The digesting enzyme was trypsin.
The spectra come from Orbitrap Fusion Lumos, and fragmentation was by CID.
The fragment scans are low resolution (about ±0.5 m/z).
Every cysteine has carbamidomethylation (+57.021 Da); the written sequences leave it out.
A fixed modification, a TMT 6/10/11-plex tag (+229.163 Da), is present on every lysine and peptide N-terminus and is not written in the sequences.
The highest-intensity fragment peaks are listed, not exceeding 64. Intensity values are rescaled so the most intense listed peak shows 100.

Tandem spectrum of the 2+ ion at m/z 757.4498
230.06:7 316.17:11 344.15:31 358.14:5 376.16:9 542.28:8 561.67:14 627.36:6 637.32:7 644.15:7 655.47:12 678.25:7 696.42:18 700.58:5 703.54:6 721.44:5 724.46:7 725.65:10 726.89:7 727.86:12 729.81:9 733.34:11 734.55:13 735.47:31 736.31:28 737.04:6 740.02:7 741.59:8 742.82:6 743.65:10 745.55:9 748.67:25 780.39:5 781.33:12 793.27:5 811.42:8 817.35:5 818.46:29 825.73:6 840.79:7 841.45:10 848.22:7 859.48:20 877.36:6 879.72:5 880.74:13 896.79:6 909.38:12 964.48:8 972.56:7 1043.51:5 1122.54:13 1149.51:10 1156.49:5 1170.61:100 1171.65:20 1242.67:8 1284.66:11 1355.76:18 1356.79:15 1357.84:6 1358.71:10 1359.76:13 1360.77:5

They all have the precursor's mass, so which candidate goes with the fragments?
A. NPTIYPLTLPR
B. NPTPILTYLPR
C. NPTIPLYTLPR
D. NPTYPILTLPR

Option A.

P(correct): 99%
Fragment matches:
m/z 316.17: a1
m/z 344.15: b1
m/z 542.28: b3
m/z 627.36: a4
m/z 637.32: b4-H2O
m/z 655.47: b4
m/z 696.42: y6
m/z 748.67: p-H2O++
m/z 818.46: b5
m/z 841.45: y7-H2O
m/z 859.48: y7
m/z 972.56: y8
m/z 1170.61: y10
m/z 1171.65: y10 iso1
m/z 1242.67: b9